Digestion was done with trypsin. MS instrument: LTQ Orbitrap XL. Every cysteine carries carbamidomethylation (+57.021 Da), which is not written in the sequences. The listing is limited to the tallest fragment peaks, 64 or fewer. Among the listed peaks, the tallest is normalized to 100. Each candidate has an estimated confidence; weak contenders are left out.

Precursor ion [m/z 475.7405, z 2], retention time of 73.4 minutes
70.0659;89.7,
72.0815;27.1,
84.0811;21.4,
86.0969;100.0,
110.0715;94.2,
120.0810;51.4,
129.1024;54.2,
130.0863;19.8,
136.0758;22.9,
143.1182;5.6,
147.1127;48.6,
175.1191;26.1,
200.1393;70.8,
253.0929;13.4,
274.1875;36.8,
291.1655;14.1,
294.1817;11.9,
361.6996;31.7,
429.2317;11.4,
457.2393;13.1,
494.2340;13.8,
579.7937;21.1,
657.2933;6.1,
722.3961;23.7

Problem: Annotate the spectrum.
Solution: 84.0811 -> K-NH3 immonium | 86.0969 -> L/I immonium | 110.0715 -> H immonium | 120.0810 -> F immonium | 129.1024 -> y1-H2O | 130.0863 -> y1-NH3 | 136.0758 -> Y immonium | 147.1127 -> y1 | 253.0929 -> b2 | 294.1817 -> y2 | 457.2393 -> y3 | 494.2340 -> b4 | 657.2933 -> b5

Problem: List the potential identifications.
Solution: HDLQYFK
Conf.: 99%

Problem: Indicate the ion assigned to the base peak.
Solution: m/z 86.0969 corresponds to L/I immonium, i.e. the immonium ion of leucine or isoleucine.